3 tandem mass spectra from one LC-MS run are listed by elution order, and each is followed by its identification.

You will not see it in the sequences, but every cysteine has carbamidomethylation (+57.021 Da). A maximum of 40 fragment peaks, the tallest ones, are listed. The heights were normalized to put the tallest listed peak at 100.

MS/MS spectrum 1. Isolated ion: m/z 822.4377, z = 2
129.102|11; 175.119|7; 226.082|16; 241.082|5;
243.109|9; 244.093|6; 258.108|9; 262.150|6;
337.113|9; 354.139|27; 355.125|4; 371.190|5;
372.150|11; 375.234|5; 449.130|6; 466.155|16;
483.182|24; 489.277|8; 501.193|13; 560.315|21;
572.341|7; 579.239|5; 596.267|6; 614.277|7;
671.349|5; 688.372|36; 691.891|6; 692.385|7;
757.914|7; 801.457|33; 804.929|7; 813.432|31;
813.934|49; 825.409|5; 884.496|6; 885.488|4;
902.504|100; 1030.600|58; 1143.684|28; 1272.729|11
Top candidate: ENQELKTIQANLSR
Est. probability: 99%
Formula: C68H118N22O25
Theoretical neutral mass: 1642.8638 Da
Precursor error: -1.8 ppm
Backbone bonds with an ion: 13 of 13
Fragment ions: 175.119 -> y(1), 262.150 -> y(2), 375.234 -> y(3), 489.277 -> y(4), 560.315 -> y(5), 688.372 -> y(6), 801.457 -> y(7), 902.504 -> y(8), 1030.600 -> y(9), 1143.684 -> y(10), 572.341 -> y(10)++, 1272.729 -> y(11), 757.914 -> y(13)++, 244.093 -> b(2), 372.150 -> b(3), 501.193 -> b(4), 614.277 -> b(5), 671.349 -> y(6)-NH3, 884.496 -> y(8)-H2O, 691.891 -> y(12)-H2O++, 692.385 -> y(12)-NH3++, 226.082 -> b(2)-H2O, 354.139 -> b(3)-H2O, 355.125 -> b(3)-NH3, 483.182 -> b(4)-H2O, 596.267 -> b(5)-H2O, 825.409 -> b(7)-H2O, 813.432 -> precursor-H2O++, 243.109 -> int NQ, 258.108 -> int QE, 371.190 -> int QEL, 813.934 -> precursor-H2O++ 13C

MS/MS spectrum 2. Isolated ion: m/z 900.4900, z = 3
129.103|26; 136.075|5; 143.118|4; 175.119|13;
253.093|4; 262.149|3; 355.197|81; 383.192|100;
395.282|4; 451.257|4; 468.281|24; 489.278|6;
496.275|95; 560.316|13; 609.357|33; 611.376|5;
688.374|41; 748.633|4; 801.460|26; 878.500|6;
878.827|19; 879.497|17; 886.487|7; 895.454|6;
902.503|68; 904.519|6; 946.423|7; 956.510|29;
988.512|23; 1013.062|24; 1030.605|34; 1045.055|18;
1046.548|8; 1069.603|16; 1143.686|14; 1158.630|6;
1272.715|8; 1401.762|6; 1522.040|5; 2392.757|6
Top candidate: Q(deam)TGLLLLGMKENQELKTIQANLSR
Est. probability: 85%
Formula: C116H203N33O38S
Theoretical neutral mass: 2698.4688 Da
Precursor error: -7.6 ppm
Backbone bonds with an ion: 10 of 23
Fragment ions: 175.119 -> y(1), 262.149 -> y(2), 489.278 -> y(4), 560.316 -> y(5), 688.374 -> y(6), 801.460 -> y(7), 902.503 -> y(8), 1030.605 -> y(9), 1143.686 -> y(10), 886.487 -> y(15)++, 383.192 -> b(4)-H2O, 496.275 -> b(5)-H2O, 609.357 -> b(6)-H2O

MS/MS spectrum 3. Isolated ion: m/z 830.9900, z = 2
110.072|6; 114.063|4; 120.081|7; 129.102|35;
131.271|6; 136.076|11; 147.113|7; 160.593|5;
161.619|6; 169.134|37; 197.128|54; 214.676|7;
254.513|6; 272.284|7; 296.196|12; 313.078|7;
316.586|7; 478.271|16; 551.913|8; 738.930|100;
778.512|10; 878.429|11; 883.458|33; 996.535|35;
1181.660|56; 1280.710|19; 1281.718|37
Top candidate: LAPVVGKILYELSMK
Est. probability: 99%
Formula: C78H133N17O20S
Theoretical neutral mass: 1659.9634 Da
Precursor error: +1.3 ppm
Backbone bonds with an ion: 7 of 14
Fragment ions: 147.113 -> y(1), 478.271 -> y(4), 883.458 -> y(7), 996.535 -> y(8), 1181.660 -> y(10), 1280.710 -> y(11), 738.930 -> y(13)++, 778.512 -> b(8), 129.102 -> y(1)-H2O, 169.134 -> int PV-CO, 197.128 -> int PV, 296.196 -> int PVV, 136.076 -> Y immonium

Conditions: This one is from Homo sapiens. Proteolysis: trypsin. The fragments were produced by HCD.